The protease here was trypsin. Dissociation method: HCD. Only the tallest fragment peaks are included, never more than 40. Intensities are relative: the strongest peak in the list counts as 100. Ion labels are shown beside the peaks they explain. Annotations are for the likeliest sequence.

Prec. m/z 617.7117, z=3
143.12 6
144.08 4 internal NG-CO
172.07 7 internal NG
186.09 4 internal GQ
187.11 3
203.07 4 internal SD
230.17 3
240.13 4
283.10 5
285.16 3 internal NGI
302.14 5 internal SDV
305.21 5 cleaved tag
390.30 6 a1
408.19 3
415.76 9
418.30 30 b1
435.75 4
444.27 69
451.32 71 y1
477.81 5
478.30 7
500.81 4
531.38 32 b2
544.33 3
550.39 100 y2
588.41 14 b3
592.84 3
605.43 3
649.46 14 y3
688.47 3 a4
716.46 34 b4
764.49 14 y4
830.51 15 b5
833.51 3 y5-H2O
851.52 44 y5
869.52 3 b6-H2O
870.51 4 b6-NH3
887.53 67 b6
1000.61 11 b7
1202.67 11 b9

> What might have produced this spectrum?
[+304.2071]-ILGQNGISDVVK[+304.2071] (0.99)

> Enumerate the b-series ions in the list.
b1, b2, b3, b4, b5, b6, b7 and b9.